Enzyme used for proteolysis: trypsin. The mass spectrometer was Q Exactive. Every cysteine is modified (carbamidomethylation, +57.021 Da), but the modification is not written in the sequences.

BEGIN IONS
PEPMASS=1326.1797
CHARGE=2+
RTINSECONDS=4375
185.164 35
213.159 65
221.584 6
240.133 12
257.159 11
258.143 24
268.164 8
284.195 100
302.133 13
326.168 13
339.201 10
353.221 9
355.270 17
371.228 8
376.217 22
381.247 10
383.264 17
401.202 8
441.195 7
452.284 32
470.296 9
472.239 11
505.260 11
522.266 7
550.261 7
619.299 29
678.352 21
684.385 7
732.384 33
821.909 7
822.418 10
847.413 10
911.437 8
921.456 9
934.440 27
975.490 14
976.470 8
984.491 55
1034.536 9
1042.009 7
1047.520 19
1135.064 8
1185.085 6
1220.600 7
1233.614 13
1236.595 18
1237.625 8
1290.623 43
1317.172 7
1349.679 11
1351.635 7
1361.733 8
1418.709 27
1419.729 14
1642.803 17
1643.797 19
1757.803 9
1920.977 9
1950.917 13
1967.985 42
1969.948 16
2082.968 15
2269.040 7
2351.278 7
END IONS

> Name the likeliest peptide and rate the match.
VIAVSVDPLDSHKGWISDINETQK [0.99]

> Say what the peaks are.
b3	284.195
b2	213.159
y17++	984.491
y11	1290.623
y17	1967.985
a2	185.164
y6	732.384
b5-H2O	452.284
y5	619.299
y12	1418.709
y8	934.440
y2-NH3	258.143
y3	376.217
int PLDSHK	678.352
y14 isotope	1643.797
y9	1047.520
a4	355.270
y14	1642.803
b4	383.264
y18	2082.968
y17-H2O++	975.490
y10	1233.614
int DPL	326.168
int SVD	302.133
y17-NH3	1950.917
y2-H2O	257.159
y4	505.260
y14++ isotope	822.418
y7	847.413
b5	470.296
int IAVS	371.228
b13	1361.733
int VSVD	401.202
y20++	1135.064
y14++	821.909
int PLDSH	550.261
precursor-H2O++	1317.172
int DPLD	441.195
y18++	1042.009
b7	684.385

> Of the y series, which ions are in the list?
y3, y4, y5, y6, y7, y8, y9, y10, y11, y12, y14, y17, y18 and y20.